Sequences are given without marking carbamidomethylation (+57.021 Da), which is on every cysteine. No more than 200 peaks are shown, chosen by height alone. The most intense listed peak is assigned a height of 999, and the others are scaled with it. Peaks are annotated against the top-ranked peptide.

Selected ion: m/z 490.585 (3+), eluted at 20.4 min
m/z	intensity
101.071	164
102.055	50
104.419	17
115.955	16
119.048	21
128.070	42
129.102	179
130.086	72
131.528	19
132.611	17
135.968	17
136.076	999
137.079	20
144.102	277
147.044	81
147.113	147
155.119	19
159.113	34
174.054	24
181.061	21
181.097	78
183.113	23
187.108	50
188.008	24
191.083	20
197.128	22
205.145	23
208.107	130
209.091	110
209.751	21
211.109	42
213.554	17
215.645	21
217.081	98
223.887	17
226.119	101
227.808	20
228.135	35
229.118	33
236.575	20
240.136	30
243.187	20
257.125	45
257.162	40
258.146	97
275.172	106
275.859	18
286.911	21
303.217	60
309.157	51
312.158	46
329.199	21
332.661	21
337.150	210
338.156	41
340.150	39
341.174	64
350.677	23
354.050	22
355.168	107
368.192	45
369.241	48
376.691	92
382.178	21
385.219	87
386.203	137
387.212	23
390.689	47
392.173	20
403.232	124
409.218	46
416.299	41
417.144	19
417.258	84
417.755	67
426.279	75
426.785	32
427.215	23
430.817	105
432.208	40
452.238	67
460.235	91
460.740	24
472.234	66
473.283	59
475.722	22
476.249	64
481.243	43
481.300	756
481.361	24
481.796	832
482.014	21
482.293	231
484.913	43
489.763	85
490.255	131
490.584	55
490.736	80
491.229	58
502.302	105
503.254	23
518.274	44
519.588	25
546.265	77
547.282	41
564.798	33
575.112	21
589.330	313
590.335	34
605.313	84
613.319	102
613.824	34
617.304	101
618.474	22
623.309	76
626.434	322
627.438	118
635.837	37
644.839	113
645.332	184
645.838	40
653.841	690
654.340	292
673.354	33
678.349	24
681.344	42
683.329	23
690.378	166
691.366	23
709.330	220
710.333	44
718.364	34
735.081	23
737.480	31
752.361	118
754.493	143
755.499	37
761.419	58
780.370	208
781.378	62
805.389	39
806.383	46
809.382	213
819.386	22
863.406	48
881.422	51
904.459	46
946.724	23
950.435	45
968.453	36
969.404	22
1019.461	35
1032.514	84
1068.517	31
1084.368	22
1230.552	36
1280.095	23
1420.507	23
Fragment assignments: 147.113 (y1), 275.172 (y2), 403.232 (y3), 502.302 (y4), 589.330 (y5), 690.378 (y6), 761.419 (y7), 605.313 (y10²⁺), 653.841 (y11²⁺), 709.330 (b5), 355.168 (b5²⁺), 780.370 (b6), 390.689 (b6²⁺), 881.422 (b7), 968.453 (b8), 129.102 (y1-H2O), 130.086 (y1-NH3), 257.162 (y2-H2O), 258.146 (y2-NH3), 385.219 (y3-H2O), 386.203 (y3-NH3), 673.354 (y6-NH3), 644.839 (y11-H2O²⁺), 645.332 (y11-NH3²⁺), 382.178 (b6-NH3²⁺), 863.406 (b7-H2O), 432.208 (b7-H2O²⁺), 950.435 (b8-H2O), 475.722 (b8-H2O²⁺), 484.913 (precursor-NH3³⁺), 490.584 (precursor³⁺), 546.265 (int. PRYE), 617.304 (int. PRYEA), 101.071 (imm(Q)), 102.055 (imm(E)), 136.076 (imm(Y)), 137.079 (imm(Y)+i), 590.335 (y5+i), 645.838 (y11-NH3²⁺+i), 654.340 (y11²⁺+i), 710.333 (b5+i), 781.378 (b6+i)
Matches:
1) YPRYEATSVQQK, 0.99
Mods: none
Elemental formula: C65H100N18O21
Calculated mass: 1468.7310 Da
Cleavages seen: 9 of 11
Protein match: Torsin-1A-interacting protein 1 (TOR1AIP1, Q5JTV8)
Protein positions: 200-211
Species: Homo sapiens
Measured neutral mass: 1468.733 Da
Stretches of unproven order: R3-E5

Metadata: The sample originates from Homo sapiens. The digest was prepared with trypsin. Peptides were fragmented with HCD.